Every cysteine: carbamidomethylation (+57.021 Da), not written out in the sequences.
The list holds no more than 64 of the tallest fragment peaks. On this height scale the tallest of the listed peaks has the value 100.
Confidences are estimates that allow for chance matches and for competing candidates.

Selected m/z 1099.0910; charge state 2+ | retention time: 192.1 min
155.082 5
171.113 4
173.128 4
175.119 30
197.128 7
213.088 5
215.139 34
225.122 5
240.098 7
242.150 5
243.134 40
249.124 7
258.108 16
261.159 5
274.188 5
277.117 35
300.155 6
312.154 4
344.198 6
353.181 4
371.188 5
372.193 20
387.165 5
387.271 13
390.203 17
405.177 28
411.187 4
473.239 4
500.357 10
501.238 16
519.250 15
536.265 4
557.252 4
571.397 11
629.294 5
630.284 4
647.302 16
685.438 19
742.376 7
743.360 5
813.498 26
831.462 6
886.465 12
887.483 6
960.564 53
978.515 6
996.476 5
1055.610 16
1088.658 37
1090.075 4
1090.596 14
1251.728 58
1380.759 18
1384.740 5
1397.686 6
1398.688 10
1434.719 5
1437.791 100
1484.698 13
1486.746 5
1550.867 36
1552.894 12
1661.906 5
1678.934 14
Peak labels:
- int(LG), 171.113
- y(1), 175.119
- a(2), 215.139
- b(2)-H2O, 225.122
- int(EQ-H2O), 240.098
- int(QL), 242.150
- b(2), 243.134
- int(FE-CO), 249.124
- int(EQ), 258.108
- int(LF), 261.159
- y(2), 274.188
- int(FE), 277.117
- int(LGE), 300.155
- b(3)-H2O, 372.193
- int(FEQ-H2O), 387.165
- y(3), 387.271
- b(3), 390.203
- int(FEQ), 405.177
- y(4), 500.357
- b(4)-H2O, 501.238
- b(4), 519.250
- y(5), 571.397
- b(5)-H2O, 629.294
- b(5)-NH3, 630.284
- b(5), 647.302
- y(6), 685.438
- b(6)-H2O, 742.376
- b(6)-NH3, 743.360
- y(7), 813.498
- y(14)-NH3 2+, 831.462
- y(8), 960.564
- y(9), 1088.658
- prec-H2O 2+, 1090.075
- y(10), 1251.728
- y(11), 1380.759
- y(12), 1437.791
- y(13), 1550.867
- y(14)-NH3, 1661.906
- y(14), 1678.934
Possible sequences:
1. ELFEQLGEYKFQNALLVR, probability 0.99
Formula: C102H157N25O29
Explained intensity: 81%
Species: Homo sapiens
Neutral mass: 2196.167 Da
Stretches of unproven order: E1-L2

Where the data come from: The biological source of the sample is Homo sapiens. The sample: material: colon mucosa biopsy (sigmoid); clinical group: ulcerative colitis (non-inflamed tissue); method: nanoLC C18, Q Exactive Plus, positive DDA, label-free. Frag. method: HCD.